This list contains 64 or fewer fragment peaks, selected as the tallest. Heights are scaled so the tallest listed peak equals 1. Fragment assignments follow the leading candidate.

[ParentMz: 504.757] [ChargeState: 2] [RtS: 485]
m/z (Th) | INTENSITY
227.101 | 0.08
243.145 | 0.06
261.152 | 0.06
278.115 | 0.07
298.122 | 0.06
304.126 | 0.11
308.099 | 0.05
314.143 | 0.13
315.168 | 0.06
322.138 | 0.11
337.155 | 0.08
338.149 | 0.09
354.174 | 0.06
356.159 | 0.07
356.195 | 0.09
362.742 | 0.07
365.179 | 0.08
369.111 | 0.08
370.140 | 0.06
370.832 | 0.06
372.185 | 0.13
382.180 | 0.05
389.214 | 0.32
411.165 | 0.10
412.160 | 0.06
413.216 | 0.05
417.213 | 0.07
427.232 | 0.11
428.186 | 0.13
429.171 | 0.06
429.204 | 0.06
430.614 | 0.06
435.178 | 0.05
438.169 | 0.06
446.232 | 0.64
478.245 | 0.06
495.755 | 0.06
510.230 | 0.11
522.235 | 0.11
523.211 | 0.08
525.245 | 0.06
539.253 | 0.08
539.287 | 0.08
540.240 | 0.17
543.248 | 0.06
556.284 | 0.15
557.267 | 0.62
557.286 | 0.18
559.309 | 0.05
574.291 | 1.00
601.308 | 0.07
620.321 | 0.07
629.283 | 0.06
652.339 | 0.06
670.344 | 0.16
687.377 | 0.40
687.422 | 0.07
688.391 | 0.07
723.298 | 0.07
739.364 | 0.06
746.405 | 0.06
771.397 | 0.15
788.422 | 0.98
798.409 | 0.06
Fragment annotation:
| m/z | ion |
|---|---|
| 261.152 | y2 +NK |
| 389.214 | y3 +Q |
| 446.232 | y4 +G |
| 574.291 | y5 +Q |
| 687.377 | y6 +L |
| 788.422 | y7 +T |
| 322.138 | b3 +GYT |
| 243.145 | y2-18 |
| 372.185 | y3-17 |
| 429.204 | y4-17 |
| 557.267 | y5-17 |
| 670.344 | y6-17 |
| 771.397 | y7-17 |
| 304.126 | b3-18 |
| 417.213 | b4-18 |
| 495.755 | precursor-18^2 |
| 314.143 | internal-QGQ |
| 428.186 | internal-QGQN |
Proposed peptides:
  GYTLQGQNK (99%)
PTMs: none; Theoretical neutral mass: 1007.5036 Da; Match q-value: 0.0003; Precursor neutral mass: 1007.499 Da; Residues whose order the peaks leave open: G1-Y2, N8-K9

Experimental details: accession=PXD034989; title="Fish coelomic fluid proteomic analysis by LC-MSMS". The protein sample was treated with trypsin for digestion. Acquisition was done on timsTOF Pro.